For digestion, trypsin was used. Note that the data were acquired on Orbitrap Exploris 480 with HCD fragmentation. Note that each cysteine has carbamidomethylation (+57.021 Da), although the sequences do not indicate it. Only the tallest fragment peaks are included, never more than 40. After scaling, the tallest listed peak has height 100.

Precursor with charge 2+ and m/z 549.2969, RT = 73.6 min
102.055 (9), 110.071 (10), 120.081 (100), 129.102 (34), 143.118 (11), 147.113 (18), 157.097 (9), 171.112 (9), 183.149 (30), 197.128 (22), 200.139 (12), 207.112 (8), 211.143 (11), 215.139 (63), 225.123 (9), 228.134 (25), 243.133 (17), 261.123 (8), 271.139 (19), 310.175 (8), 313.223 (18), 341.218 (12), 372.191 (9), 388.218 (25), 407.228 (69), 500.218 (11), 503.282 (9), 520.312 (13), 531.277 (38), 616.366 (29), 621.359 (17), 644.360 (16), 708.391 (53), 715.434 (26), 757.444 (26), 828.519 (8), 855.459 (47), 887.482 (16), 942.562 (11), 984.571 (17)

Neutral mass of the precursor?
Applying (m/z − 1.00728) × 2 yields 1096.579 Da.

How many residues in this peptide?
It contains 9 residues.

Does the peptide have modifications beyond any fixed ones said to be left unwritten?
Modifications to report: none.

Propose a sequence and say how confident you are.
ELFSTLPYK 99%

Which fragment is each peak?
mz,ion
147.11,y1
310.18,y2
407.23,y3
520.31,y4
621.36,y5
708.39,y6
855.46,y7
243.13,b2
129.10,y1-H2O
503.28,y4-NH3
225.12,b2-H2O
372.19,b3-H2O
102.06,a1
215.14,a2
183.15,internal-LP-CO
211.14,internal-LP
261.12,internal-PY
120.08,imm. F
Probable second peptide in the scan: GVNLVLAVDAK (2+), giving b2 157.10, b3 271.14, y6 616.37, y7 715.43, y8 828.52, y9 942.56